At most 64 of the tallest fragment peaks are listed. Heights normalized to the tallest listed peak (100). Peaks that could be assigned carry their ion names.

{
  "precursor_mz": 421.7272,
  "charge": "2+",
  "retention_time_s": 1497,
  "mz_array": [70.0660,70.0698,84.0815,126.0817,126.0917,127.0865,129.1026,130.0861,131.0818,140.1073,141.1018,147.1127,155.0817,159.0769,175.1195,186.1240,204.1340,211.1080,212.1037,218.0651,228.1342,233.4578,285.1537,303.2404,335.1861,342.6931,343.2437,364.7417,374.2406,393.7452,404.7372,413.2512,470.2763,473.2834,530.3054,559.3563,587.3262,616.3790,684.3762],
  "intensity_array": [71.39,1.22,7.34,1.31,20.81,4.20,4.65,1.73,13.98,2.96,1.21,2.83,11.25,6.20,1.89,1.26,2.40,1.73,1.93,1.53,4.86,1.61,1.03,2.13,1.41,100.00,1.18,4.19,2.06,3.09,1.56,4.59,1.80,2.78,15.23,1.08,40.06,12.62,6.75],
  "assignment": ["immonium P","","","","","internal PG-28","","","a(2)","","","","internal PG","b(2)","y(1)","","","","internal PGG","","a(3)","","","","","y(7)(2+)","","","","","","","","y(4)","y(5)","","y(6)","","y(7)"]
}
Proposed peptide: SAPGGGGK[Propionyl]R (prob. 0.90)
Modified residues: propionylation on K8
Elemental formula: C34H59N13O12
Share of listed intensity explained: 76%
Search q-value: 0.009
Organism: Homo sapiens
Residues whose order the peaks leave open: S1-A2, G6-K8

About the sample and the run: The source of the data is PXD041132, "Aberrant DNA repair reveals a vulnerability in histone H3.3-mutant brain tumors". Organism of origin: Homo sapiens. Protease for the digest: trypsin. Instrument and fragmentation method: Q Exactive HF, HCD.